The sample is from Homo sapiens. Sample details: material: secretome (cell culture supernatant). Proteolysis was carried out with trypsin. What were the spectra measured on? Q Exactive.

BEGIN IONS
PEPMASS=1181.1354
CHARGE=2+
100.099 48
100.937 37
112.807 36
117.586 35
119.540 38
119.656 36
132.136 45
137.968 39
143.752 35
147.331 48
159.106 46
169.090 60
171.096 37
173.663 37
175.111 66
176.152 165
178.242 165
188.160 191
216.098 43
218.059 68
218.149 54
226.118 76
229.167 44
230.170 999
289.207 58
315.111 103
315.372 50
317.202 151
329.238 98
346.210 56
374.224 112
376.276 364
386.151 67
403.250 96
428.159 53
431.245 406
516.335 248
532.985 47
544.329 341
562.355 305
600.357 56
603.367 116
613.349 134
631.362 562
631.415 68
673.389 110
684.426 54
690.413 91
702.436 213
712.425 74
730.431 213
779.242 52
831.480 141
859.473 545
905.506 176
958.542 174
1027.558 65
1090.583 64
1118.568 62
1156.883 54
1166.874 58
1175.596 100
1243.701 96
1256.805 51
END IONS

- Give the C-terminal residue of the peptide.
  The residue is lysine (K).

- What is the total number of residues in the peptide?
  Its length is 18 residues.

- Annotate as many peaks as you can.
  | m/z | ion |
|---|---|
| 376.276 | y1 |
| 562.355 | y2 |
| 690.413 | y3 |
| 905.506 | y5 |
| 1243.701 | y9 |
| 317.202 | b1 |
| 374.224 | b2 |
| 431.245 | b3 |
| 544.329 | b4 |
| 631.362 | b5 |
| 730.431 | b6 |
| 859.473 | b7 |
| 958.542 | b8 |
| 1118.568 | b9 |
| 1175.596 | b10 |
| 673.389 | y3-NH3 |
| 613.349 | b5-H2O |
| 712.425 | b6-H2O |
| 289.207 | a1 |
| 403.250 | a3 |
| 516.335 | a4 |
| 603.367 | a5 |
| 702.436 | a6 |
| 831.480 | a7 |
| 1090.583 | a9 |
| 216.098 | internal-SQ |
| 218.059 | internal-C(+57.02)G |
| 226.118 | internal-GPA |
| 315.111 | internal-C(+57.02)GP |
| 386.151 | internal-C(+57.02)GPA |
| 230.170 | whole tag |

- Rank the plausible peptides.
  1. (+229.16)-SGGLSVEVC(+57.02)GPALSQQWK(+229.16), probability 0.99